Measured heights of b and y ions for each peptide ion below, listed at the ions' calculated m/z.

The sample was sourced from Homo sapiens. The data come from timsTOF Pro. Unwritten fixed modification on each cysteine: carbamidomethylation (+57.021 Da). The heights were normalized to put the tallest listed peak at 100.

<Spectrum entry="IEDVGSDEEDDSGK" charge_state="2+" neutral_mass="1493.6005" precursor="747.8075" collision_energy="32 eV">
<m_z>243.134 358.161 406.193 457.229 514.251 521.220 601.283 650.263 716.310 779.305 845.352 894.332 974.395 981.364 1038.386 1137.454 1252.481</m_z>
<int>100 75 29 50 21 25 27 20 28 33 30 25 22 16 35 13 29</int>
<label>"b2" "b3" "y4" "b4" "b5" "y5" "b6" "y6" "b7" "y7" "b8" "y8" "b9" "y9" "y10" "y11" "y12"</label>
</Spectrum>

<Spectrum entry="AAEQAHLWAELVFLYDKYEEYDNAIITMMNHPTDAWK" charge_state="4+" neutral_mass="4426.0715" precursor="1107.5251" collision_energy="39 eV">
<m_z>610.807 717.357 1099.499 1107.522 1204.084 1331.587</m_z>
<int>100 67 11 57 86 34</int>
<label>"b11(2+)" "y6" "y9" "b10" "b20(2+)" "y11"</label>
</Spectrum>

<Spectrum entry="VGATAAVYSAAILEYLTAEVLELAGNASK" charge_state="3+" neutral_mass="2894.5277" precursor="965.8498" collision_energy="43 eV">
<m_z>234.145 305.182 329.182 400.219 419.225 471.256 476.246 547.283 570.325 651.849 660.367 708.391 733.388 789.410 789.922 820.420 891.457 902.494 910.986 962.494 1001.563 1075.578 1130.605 1163.612 1188.662 1201.642 1248.665 1302.690 1317.705 1415.774 1480.768 1578.837</m_z>
<int>20 22 25 25 54 5 100 85 43 52 95 40 57 49 21 11 7 52 28 30 45 6 38 14 6 11 9 22 16 6 21 25</int>
<label>"y2" "y3" "b4" "b5" "y4" "b6" "y5" "y6" "b7" "y13(2+)" "y7" "y14(2+)" "b8" "y8" "y15(2+)" "b9" "b10" "y9" "y17(2+)" "b11" "y10" "b12" "y11" "y22(2+)" "b13" "y12" "y24(2+)" "y13" "b14" "y14" "b15" "y15"</label>
</Spectrum>

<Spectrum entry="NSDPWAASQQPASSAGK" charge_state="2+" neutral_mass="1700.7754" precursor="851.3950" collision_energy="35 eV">
<m_z>204.134 317.109 414.162 449.235 617.325 671.278 745.384 960.474 1031.512 1085.465 1102.549</m_z>
<int>69 38 15 68 32 28 75 42 100 25 56</int>
<label>"y2" "b3" "b4" "y5" "y7" "b6" "y8" "y10" "y11" "b10" "y12"</label>
</Spectrum>

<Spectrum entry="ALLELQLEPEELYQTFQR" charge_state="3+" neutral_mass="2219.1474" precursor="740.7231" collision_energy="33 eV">
<m_z>298.213 303.178 340.180 421.711 427.255 450.246 478.253 540.339 542.775 551.294 655.822 668.398 679.352 720.344 776.886 781.482 840.915 842.416 897.457 910.524 955.500 961.978 1018.520 1084.542 1136.620 1213.585 1265.662 1310.638 1378.746 1439.680 1541.810 1552.764</m_z>
<int>21 24 6 17 37 19 12 9 8 67 48 32 71 13 11 27 8 100 4 47 28 7 5 14 3 8 12 7 5 2 6 3</int>
<label>"b3" "y2" "y5(2+)" "y6(2+)" "b4" "y3" "y7(2+)" "b5" "y8(2+)" "y4" "y10(2+)" "b6" "y5" "y11(2+)" "y12(2+)" "b7" "y13(2+)" "y6" "y14(2+)" "b8" "y7" "y15(2+)" "y16(2+)" "y8" "b10" "y9" "b11" "y10" "b12" "y11" "b13" "y12"</label>
</Spectrum>

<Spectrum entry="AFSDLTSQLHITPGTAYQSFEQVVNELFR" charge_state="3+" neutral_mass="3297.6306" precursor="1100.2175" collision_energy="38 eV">
<m_z>322.187 564.314 678.357 684.351 777.425 820.918 829.912 876.494 963.478 992.992 1004.552 1009.995 1100.537 1212.079 1314.669</m_z>
<int>29 56 10 43 28 36 18 35 25 32 22 41 100 36 53</int>
<label>"y2" "y4" "y5" "y11(2+)" "y6" "b16(2+)" "y13(2+)" "y7" "b9" "y17(2+)" "y8" "b19(2+)" "b10" "b22(2+)" "b12"</label>
</Spectrum>

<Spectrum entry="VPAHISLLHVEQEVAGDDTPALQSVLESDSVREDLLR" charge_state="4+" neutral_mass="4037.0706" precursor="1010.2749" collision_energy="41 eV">
<m_z>401.287 405.224 484.787 494.283 516.314 518.309 605.341 727.394 776.928 812.446 831.509 840.957 898.471 955.984 987.558 1006.508 1014.042 1064.566 1179.593 1196.679 1208.104 1243.622</m_z>
<int>60 49 56 40 25 61 42 45 58 100 56 69 41 24 27 46 22 26 44 15 66 5</int>
<label>"y3" "b4" "b9(2+)" "y8(2+)" "y4" "b5" "b6" "b13(2+)" "b14(2+)" "b15(2+)" "b8" "b16(2+)" "b17(2+)" "b18(2+)" "y8" "b19(2+)" "y18(2+)" "y19(2+)" "y21(2+)" "b11" "y22(2+)" "y23(2+)"</label>
</Spectrum>

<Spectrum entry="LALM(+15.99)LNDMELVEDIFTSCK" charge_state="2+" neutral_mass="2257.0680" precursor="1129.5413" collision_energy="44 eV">
<m_z>394.175 445.248 495.223 558.332 642.292 672.375 755.376 787.402 999.445 1047.485 1098.514 1160.569 1259.637 1700.751</m_z>
<int>95 64 59 38 71 22 35 51 76 51 100 18 30 63</int>
<label>"y3" "b4" "y4" "b5" "y5" "b6" "y6" "b7" "y8" "b9" "y9" "b10" "b11" "y14"</label>
</Spectrum>

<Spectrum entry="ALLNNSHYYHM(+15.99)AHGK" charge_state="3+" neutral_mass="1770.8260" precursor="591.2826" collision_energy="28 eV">
<m_z>298.213 341.193 412.230 559.266 623.775 680.796 696.325 737.818 750.389 784.857 794.360 813.368 850.902 859.388 1022.451</m_z>
<int>37 28 46 26 52 36 19 61 31 37 100 12 37 39 16</int>
<label>"b3" "y3" "y4" "y5" "y10(2+)" "y11(2+)" "y6" "y12(2+)" "b7" "b13(2+)" "y13(2+)" "b14(2+)" "y14(2+)" "y7" "y8"</label>
</Spectrum>